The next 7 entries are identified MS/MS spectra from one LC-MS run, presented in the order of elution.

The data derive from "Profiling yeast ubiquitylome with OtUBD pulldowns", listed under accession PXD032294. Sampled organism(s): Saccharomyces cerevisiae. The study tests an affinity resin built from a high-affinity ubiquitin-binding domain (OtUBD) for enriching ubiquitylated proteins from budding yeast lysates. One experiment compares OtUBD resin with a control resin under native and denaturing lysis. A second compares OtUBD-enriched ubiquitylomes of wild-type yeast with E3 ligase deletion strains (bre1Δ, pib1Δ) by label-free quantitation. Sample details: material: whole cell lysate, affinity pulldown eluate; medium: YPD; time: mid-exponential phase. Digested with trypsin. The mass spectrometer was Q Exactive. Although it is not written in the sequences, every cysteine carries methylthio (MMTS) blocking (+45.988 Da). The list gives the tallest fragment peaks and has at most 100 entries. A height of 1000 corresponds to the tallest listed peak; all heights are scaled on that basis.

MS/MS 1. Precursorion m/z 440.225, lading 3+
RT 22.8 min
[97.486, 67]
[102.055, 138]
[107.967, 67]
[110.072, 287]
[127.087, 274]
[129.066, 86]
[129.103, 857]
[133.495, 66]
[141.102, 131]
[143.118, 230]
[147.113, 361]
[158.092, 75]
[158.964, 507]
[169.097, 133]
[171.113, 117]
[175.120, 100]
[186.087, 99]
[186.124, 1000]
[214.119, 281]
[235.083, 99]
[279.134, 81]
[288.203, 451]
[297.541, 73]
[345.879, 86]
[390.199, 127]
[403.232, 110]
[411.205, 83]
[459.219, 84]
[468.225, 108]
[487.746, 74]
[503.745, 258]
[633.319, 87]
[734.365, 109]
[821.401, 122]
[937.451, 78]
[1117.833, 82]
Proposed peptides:
* NVVANSTDKNEK (confident, 99%)
Mods: none
Observed mass: 1317.653 Da
Assignments:
102.055 → E immonium
129.103 → y1-H2O
147.113 → y1
186.124 → a2
214.119 → b2
390.199 → y3
411.205 → y7²⁺
459.219 → y8-H2O²⁺
468.225 → y8²⁺
503.745 → y9²⁺
633.319 → y5
734.365 → y6
821.401 → y7

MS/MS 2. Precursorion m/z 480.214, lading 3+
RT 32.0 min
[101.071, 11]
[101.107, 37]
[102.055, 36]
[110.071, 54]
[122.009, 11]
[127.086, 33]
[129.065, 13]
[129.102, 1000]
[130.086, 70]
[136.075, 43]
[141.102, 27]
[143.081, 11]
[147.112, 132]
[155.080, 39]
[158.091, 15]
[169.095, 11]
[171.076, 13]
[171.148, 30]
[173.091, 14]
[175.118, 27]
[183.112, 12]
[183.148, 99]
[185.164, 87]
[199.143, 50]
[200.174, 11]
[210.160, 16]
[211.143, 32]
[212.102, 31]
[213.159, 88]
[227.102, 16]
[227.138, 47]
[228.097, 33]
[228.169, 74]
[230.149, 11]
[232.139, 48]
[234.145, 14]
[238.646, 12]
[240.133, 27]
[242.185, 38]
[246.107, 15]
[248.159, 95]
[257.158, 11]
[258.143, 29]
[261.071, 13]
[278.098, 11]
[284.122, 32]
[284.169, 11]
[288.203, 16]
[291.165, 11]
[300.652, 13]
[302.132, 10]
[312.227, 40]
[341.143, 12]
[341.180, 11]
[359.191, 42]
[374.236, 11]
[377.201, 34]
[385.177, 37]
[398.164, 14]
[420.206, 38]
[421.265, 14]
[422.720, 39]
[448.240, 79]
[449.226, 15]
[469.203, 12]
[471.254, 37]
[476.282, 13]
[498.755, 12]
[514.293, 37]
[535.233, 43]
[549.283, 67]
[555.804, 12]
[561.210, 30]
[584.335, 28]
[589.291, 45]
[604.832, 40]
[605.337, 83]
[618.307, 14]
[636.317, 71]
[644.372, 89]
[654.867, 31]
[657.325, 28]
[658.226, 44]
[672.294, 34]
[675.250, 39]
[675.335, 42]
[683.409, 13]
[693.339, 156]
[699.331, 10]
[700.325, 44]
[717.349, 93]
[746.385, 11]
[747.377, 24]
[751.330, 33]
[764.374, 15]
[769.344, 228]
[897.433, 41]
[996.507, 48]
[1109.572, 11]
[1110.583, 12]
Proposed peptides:
* CKGPENAGSTAETK (confident, 99%)
Mods: only the fixed ones
Observed mass: 1437.620 Da
Assignments:
101.107 → K immonium
102.055 → E immonium
122.009 → a1
129.102 → y1-H2O
130.086 → y1-NH3
147.112 → y1
228.097 → internal GST-H2O
230.149 → y2-H2O
246.107 → internal GST
248.159 → y2
261.071 → b2-NH3
278.098 → b2
284.122 → internal GPE
302.132 → internal TAE
341.143 → internal PEN
359.191 → y3-H2O
377.201 → y3
398.164 → internal GPEN
448.240 → y4
469.203 → internal PENAG
549.283 → y5
561.210 → b5
618.307 → y6-H2O
636.317 → y6
658.226 → b6-NH3
675.250 → b6
675.335 → y7-H2O
693.339 → y7
764.374 → y8
Probable second peptide in the scan: KVVIVKPHDEGSK/3 at m/z 479.28, with b2 228.169, y2 234.145, y3 291.165, y4 420.206, y5 535.233, y6 672.294, y7 769.344, y8 897.433, y9 996.507

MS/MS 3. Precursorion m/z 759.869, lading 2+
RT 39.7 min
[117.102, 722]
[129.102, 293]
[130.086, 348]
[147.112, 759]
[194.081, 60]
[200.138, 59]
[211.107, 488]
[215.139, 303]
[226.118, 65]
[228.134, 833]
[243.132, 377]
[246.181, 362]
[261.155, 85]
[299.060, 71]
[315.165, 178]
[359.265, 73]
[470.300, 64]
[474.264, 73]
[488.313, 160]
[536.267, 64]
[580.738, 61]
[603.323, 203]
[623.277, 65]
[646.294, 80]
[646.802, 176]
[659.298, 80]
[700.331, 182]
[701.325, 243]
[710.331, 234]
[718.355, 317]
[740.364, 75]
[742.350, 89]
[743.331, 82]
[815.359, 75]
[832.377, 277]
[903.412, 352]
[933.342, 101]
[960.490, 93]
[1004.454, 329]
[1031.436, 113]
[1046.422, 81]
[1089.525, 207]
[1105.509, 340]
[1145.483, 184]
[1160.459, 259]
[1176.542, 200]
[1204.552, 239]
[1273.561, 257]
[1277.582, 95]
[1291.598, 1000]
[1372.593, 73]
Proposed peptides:
* VQSDENKDDELVK (confident, 99%)
Mods: none
Observed mass: 1517.723 Da
Assignments:
129.102 → y1-H2O
130.086 → y1-NH3
147.112 → y1
200.138 → a2
211.107 → b2-NH3
215.139 → internal EL-CO
228.134 → b2
243.132 → internal EL
246.181 → y2
315.165 → b3
359.265 → y3
470.300 → y4-H2O
488.313 → y4
536.267 → y9-H2O²⁺
580.738 → b10²⁺
603.323 → y5
646.294 → y11²⁺
701.325 → y6-NH3
710.331 → y12²⁺
718.355 → y6
960.490 → y8
1031.436 → b9
1089.525 → y9
1160.459 → b10
1204.552 → y10
1273.561 → b11
1291.598 → y11

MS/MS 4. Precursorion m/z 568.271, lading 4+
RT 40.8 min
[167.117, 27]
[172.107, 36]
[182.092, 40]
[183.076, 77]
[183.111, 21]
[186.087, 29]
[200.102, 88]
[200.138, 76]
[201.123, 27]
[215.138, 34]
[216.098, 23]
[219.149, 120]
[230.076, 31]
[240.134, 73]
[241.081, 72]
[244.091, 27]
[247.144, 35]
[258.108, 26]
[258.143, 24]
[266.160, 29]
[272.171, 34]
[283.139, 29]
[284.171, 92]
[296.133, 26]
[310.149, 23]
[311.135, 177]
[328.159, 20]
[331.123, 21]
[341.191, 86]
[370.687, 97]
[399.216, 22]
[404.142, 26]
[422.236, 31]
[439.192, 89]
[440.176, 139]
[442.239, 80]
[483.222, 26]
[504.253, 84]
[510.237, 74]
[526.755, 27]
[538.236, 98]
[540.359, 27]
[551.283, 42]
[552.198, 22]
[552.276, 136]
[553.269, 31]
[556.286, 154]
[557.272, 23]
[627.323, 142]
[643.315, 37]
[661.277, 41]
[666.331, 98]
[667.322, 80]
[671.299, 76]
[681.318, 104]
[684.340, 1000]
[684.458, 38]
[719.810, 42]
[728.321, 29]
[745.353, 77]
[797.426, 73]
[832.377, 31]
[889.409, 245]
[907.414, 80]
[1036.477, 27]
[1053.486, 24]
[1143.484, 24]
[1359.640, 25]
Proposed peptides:
* QAQELEKNESSDNIGANTGHK (confident, 99%)
Mods: none
Observed mass: 2269.055 Da
Assignments:
172.107 → a2
182.092 → b2-H2O
183.076 → b2-NH3
186.087 → internal AN
200.102 → b2
216.098 → internal NT
230.076 → internal DN
240.134 → internal EK-H2O
244.091 → internal NE
258.108 → internal QE
258.143 → internal EK
266.160 → y2-H2O
284.171 → y2
296.133 → internal TGH
310.149 → b3-H2O
311.135 → b3-NH3
328.159 → b3
331.123 → internal NES
341.191 → y3
399.216 → y8²⁺
404.142 → internal SSDN
439.192 → b4-H2O
440.176 → b4-NH3
442.239 → y4
526.755 → b9-H2O²⁺
552.276 → b5-H2O
553.269 → b5-NH3
556.286 → y5
557.272 → y11²⁺
627.323 → y6
666.331 → y7-H2O
667.322 → y7-NH3
671.299 → b12-H2O²⁺
681.318 → b6-H2O
684.340 → y7
728.321 → b13-H2O²⁺
797.426 → y8
1053.486 → b9-NH3

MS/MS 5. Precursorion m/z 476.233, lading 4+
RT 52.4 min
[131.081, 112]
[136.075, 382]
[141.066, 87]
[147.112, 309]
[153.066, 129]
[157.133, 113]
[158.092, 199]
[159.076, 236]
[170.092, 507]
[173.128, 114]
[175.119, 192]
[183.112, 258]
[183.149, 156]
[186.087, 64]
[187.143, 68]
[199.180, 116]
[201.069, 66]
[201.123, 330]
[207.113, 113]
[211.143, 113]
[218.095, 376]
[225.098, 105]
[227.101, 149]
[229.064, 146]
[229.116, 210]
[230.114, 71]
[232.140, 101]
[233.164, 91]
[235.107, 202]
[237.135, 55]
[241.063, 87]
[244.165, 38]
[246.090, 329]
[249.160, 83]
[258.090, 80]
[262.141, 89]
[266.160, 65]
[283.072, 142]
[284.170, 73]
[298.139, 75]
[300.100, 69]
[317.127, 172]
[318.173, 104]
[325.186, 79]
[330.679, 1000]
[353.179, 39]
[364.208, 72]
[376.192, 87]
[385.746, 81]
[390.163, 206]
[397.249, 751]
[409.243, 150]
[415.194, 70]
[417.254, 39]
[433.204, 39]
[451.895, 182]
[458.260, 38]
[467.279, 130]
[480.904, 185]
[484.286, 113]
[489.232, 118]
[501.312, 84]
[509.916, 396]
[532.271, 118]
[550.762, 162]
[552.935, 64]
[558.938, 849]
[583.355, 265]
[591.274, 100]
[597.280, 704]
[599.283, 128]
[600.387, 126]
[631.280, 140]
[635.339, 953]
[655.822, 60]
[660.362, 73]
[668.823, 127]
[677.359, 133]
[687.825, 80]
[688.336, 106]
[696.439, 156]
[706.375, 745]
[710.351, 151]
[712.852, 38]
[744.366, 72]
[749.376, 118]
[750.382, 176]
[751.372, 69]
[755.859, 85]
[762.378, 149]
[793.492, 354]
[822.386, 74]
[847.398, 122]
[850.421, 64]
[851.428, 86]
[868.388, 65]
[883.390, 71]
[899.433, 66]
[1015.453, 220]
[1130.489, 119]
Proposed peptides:
* NATGALLNM[Oxidation]THSEENRK (probable, 90%)
Mods: oxidation on M9
Observed mass: 1900.903 Da
Assignments:
147.112 → y1
158.092 → a2
186.087 → b2
415.194 → b5
417.254 → y3
599.283 → y10-CH4SO²⁺
631.280 → y10²⁺
655.822 → y11-CH4SO²⁺
687.825 → y11²⁺
744.366 → y12²⁺
762.378 → y6
899.433 → y7
1130.489 → y9-NH3

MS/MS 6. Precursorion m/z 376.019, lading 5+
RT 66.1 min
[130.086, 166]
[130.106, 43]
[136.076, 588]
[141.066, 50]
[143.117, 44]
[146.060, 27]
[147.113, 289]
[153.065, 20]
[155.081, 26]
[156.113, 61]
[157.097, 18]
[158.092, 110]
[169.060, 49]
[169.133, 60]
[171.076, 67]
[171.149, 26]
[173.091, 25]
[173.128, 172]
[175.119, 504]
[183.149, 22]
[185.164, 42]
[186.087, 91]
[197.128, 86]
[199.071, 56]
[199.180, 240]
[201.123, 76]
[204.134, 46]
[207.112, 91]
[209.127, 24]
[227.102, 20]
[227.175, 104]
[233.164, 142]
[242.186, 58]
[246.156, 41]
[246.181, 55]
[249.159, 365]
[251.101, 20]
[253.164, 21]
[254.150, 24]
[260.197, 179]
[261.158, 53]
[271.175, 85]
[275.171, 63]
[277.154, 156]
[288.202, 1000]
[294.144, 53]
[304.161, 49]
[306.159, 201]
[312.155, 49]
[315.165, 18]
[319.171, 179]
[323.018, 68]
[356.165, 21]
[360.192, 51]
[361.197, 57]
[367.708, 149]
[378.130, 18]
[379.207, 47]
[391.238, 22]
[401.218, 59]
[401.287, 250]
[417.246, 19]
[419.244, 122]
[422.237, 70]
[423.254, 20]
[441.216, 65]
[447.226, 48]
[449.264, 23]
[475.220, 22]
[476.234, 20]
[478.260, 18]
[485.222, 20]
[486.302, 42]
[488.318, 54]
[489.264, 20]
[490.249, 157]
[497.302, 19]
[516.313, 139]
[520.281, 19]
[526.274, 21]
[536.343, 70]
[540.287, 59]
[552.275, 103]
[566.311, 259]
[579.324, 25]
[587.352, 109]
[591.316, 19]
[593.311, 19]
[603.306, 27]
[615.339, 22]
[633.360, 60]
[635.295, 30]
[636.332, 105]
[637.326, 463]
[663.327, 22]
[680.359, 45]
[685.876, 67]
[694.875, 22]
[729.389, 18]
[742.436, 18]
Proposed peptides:
* IYIKDDKRPASTSLLR (probable, 90%)
Mods: none
Observed mass: 1875.059 Da
Assignments:
136.076 → Y immonium
158.092 → y1-NH3
175.119 → y1
249.159 → a2
271.175 → y2-NH3
277.154 → b2
288.202 → y2
401.287 → y3
488.318 → y4
633.360 → b5
685.876 → b12-H2O²⁺
694.875 → b12²⁺
729.389 → b13-H2O²⁺

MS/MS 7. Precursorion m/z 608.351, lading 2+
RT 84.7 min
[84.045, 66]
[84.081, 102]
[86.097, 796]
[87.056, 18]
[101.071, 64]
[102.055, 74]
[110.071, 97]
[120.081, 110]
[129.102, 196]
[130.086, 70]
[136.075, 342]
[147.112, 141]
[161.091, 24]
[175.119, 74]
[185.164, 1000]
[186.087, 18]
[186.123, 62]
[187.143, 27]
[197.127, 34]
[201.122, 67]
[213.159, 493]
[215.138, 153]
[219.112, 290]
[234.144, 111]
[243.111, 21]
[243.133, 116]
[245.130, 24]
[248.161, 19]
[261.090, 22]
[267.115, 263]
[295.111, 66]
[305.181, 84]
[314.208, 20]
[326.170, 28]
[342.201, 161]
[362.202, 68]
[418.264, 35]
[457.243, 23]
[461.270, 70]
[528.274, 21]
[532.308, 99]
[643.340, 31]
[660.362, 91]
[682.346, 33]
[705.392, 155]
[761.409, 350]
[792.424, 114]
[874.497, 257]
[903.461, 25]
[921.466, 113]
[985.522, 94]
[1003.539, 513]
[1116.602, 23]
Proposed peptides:
* VIELTQNLASK (confident, 99%)
Mods: none
Observed mass: 1214.687 Da
Assignments:
84.045 → E-H2O immonium
84.081 → K-NH3 immonium
86.097 → L/I immonium
87.056 → N immonium
101.071 → Q immonium
102.055 → E immonium
129.102 → y1-H2O
130.086 → y1-NH3
147.112 → y1
185.164 → a2
187.143 → internal LT-CO
197.127 → internal LT-H2O
213.159 → b2
215.138 → internal LT
234.144 → y2
243.133 → internal IE
305.181 → y3
314.208 → a3
342.201 → b3
418.264 → y4
532.308 → y5
643.340 → y6-NH3
660.362 → y6
761.409 → y7
874.497 → y8
985.522 → y9-H2O
1003.539 → y9
Probable second peptide in the scan: YMESPFVNTK/2 at m/z 608.29, with y2 248.161, b2 295.111, y3 362.202, y4 461.270, y6 705.392, y7 792.424, y8 921.466